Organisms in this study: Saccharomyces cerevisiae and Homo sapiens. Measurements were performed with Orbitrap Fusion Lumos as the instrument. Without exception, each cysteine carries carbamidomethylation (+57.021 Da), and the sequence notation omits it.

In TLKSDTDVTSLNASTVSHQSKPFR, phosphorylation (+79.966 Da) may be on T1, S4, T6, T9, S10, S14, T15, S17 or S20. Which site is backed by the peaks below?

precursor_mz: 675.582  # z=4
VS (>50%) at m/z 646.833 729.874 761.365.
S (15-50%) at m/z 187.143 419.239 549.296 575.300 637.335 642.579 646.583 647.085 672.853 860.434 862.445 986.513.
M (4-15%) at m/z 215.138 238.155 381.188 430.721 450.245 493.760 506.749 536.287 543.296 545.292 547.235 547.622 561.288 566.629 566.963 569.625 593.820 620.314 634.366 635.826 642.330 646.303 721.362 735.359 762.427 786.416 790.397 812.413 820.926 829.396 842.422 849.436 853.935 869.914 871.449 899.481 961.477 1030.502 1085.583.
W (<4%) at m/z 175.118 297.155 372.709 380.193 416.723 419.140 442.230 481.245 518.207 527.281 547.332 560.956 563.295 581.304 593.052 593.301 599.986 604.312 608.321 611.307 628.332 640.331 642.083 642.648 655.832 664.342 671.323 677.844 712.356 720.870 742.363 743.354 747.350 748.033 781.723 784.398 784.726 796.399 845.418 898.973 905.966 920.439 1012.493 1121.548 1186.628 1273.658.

b9(2+) at 481.245 and y15(2+) at 869.914 will fit S10 but will not fit T9. S10, not T6, is consistent with b8(2+) at 430.721, b7 at 761.365 and b8 at 860.434. With the modification on S10 there is a fit to y11(2+) at 637.335, y12(2+) at 672.853 and y13(2+) at 729.874; with it on S14 there is not. S10 carries the modification: TLKSDTDVTS[Phospho]LNASTVSHQSKPFR.

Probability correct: 0.99
Fragment ions:
* 729.874 = y13(2+)
* 761.365 = b7
* 672.853 = y12(2+)
* 637.335 = y11(2+)
* 860.434 = b8
* 187.143 = a2
* 986.513 = y8
* 419.239 = y3
* 593.820 = y10(2+)
* 1030.502 = b10-H3PO4
* 820.926 = y15-H3PO4(2+)
* 871.449 = y16-H3PO4(2+)
* 634.366 = y5
* 721.362 = y13-NH3(2+)
* 786.416 = y14(2+)
* 899.481 = y7
* 493.760 = y8(2+)
* 762.427 = y6
* 430.721 = b8(2+)
* 869.914 = y15(2+)
* 543.296 = y9(2+)
* 215.138 = b2
* 381.188 = b7(2+)
* 450.245 = y7(2+)
* 961.477 = b9
* 1085.583 = y9
* 545.292 = b5
* 175.118 = y1
* 1186.628 = y10
* 419.140 = int(SDTD)
* 481.245 = b9(2+)
* 920.439 = y16(2+)
* 1273.658 = y11
* 720.870 = y13-H2O(2+)
* 628.332 = b6-H2O
* 527.281 = b5-H2O
* 743.354 = b7-H2O
* 664.342 = y12-NH3(2+)
* 671.323 = precursor-NH3(4+)
* 547.332 = y4
* 372.709 = y6-H2O(2+)